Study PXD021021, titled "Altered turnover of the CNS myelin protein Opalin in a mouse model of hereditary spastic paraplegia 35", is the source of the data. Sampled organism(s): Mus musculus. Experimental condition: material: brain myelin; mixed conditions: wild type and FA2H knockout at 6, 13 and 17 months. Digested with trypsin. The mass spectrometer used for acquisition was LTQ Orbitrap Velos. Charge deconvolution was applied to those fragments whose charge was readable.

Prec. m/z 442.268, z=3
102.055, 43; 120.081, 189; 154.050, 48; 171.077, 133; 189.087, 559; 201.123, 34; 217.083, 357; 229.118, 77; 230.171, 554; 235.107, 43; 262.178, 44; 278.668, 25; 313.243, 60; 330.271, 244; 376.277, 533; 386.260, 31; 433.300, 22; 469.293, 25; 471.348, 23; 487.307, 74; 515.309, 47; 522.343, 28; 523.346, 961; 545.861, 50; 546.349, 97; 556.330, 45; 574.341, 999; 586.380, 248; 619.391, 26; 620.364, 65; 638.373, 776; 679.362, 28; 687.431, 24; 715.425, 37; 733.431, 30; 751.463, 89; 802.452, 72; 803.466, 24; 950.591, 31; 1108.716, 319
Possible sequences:
#1 SEK[+229.1629]LDFK[+229.1629] 99%
PTMs: a TMT 6/10/11-plex tag on K3 and a TMT 6/10/11-plex tag on K7
Elemental formula: C55[13C]8H103N11[15N]2O17
Calculated monoisotopic mass: 1323.7804 Da
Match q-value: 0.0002
Protein match: Microtubule-associated protein tau (Mapt, P10637)
Location: 633-639
Organism: Mus musculus
Measured neutral mass: 1323.782 Da
Labelled peaks:
102.055, 43 (immonium E); 120.081, 189 (immonium F); 154.050, 48 (?); 171.077, 133 (?); 189.087, 559 (a2); 201.123, 34 (int. LD-CO); 217.083, 357 (b2); 229.118, 77 (int. LD); 230.171, 554 (whole tag); 235.107, 43 (?); 262.178, 44 (y2 2+); 278.668, 25 (b3-H2O 2+); 313.243, 60 (?); 330.271, 244 (?); 376.277, 533 (y1); 386.260, 31 (?); 433.300, 22 (?); 469.293, 25 (?); 471.348, 23 (int. K[+229.1629]L); 487.307, 74 (int. EK[+229.1629]); 515.309, 47 (?); 522.343, 28 (?); 523.346, 961 (y2); 545.861, 50 (y5-H2O 2+); 546.349, 97 (a3); 556.330, 45 (b3-H2O); 574.341, 999 (b3); 586.380, 248 (int. K[+229.1629]LD); 619.391, 26 (?); 620.364, 65 (y3-H2O); 638.373, 776 (y3); 679.362, 28 (?); 687.431, 24 (b4); 715.425, 37 (int. EK[+229.1629]LD); 733.431, 30 (?); 751.463, 89 (y4); 802.452, 72 (b5); 803.466, 24 (?); 950.591, 31 (?); 1108.716, 319 (y5)